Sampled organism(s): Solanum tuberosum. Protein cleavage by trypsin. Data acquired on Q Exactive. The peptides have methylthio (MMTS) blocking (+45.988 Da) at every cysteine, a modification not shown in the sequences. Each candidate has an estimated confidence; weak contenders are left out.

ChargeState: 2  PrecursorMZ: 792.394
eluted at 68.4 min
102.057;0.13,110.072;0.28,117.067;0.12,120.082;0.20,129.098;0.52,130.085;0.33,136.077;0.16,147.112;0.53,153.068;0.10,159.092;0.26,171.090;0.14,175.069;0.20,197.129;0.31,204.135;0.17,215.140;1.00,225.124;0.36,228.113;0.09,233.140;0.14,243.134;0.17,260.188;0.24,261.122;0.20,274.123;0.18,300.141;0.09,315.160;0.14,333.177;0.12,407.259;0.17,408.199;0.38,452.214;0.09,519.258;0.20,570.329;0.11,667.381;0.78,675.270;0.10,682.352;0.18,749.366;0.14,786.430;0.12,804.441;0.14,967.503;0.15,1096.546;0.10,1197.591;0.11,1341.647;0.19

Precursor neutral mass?
1582.773 Da, obtained as 2 × (m/z − 1.00728).

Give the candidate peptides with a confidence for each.
1. ELGSTEYHPYFIK - 0.99

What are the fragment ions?
147.112 y1; 570.329 y4; 667.381 y5; 804.441 y6; 967.503 y7; 1096.546 y8; 1197.591 y9; 1341.647 y11; 243.134 b2; 130.085 y1-NH3; 225.124 b2-H2O; 102.057 a1; 215.140 a2; 261.122 internal PY; 110.072 Imm-H; 120.082 Imm-F; 136.077 Imm-Y

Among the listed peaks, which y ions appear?
y1, y4, y5, y6, y7, y8, y9 and y11.